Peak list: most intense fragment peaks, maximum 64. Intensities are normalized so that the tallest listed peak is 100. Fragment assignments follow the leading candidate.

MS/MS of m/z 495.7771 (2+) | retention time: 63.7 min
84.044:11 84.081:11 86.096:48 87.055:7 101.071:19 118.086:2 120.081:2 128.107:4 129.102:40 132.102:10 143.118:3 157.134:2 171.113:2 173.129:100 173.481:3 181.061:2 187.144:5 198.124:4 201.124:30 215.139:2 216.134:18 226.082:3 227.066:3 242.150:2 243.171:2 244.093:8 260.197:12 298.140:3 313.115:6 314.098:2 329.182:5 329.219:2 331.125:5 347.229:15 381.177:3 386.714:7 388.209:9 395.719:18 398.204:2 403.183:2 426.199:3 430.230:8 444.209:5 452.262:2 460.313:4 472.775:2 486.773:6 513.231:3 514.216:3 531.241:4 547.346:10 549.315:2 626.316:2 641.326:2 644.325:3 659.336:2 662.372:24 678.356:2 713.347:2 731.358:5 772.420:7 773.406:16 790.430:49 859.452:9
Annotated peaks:
y(1) +L	132.102
y(2) +K	260.197
y(3) +S	347.229
y(4) +L	460.313
y(5) +S	547.346
y(6) +D	662.372
y(7) +Q	790.430
y(7)(2+)	395.719
y(8)(2+) +L	452.262
b(2) +SL	201.124
b(3) +Q	329.182
b(4) +D	444.209
b(5) +S	531.241
b(6) +L	644.325
b(7) +S	731.358
b(8) +K	859.452
b(8)(2+)	430.230
y(2)-17	243.171
y(3)-18	329.219
y(7)-18	772.420
y(7)-17	773.406
y(7)-18(2+)	386.714
b(4)-18	426.199
b(5)-18	513.231
b(5)-17	514.216
b(6)-18	626.316
b(7)-18	713.347
a(2)	173.129
precursor-18(2+)	486.773
int(SK-18)	198.124
int(SK)	216.134
int(LQ)	242.150
int(QD)	244.093
int(QDS-18)	313.115
int(QDS)	331.125
int(DSLS)	403.183
imm. Q-17	84.044
imm. K-17	84.081
imm. L/I	86.096
imm. Q	101.071
Top candidate: SLQDSLSKL (secure, 99%)
Modifications: none | Calculated mass: 989.5393 Da | Cleavages seen: 8 of 8 | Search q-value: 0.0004 | Order not shown by the fragments: none

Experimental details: Organism(s): Homo sapiens. Data were acquired on peptides that had not been treated with a protease. Data were collected with HCD fragmentation on Orbitrap Fusion.